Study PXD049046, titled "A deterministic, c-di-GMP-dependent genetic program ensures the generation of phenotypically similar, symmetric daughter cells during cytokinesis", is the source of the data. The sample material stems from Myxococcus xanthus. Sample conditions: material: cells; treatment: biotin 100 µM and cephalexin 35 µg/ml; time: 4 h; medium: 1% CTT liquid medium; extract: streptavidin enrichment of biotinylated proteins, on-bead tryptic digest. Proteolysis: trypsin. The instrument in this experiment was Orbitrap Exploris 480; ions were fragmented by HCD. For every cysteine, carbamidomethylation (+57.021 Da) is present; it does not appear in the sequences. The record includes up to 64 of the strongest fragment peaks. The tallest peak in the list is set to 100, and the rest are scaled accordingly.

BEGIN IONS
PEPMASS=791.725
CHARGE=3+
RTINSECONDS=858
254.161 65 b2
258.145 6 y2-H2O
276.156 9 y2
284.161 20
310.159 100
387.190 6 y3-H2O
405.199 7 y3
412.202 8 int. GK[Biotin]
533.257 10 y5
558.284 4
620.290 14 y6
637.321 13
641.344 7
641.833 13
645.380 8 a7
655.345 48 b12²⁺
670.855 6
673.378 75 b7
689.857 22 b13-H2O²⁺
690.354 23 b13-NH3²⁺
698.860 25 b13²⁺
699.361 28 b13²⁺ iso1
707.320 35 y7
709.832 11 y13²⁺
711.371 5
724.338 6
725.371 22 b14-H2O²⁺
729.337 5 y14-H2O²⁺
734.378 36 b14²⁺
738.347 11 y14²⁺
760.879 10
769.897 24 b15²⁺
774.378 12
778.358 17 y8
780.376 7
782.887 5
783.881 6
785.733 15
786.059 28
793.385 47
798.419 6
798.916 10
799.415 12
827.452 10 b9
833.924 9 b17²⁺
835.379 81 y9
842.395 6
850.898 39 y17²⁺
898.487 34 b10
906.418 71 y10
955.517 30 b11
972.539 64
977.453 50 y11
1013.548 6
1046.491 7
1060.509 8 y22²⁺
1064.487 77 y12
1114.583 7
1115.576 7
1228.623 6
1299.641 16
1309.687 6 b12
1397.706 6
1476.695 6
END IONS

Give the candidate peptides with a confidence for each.
RPPPPGAPGAGK[Biotin]SAAGASSGAEEK
Certainty: 90%
Could also be: none found

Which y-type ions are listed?
y2, y3, y5, y6, y7, y8, y9, y10, y11, y12, y13, y14, y17 and y22.

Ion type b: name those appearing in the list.
b2, b7, b9, b10, b11, b12, b13, b14, b15 and b17.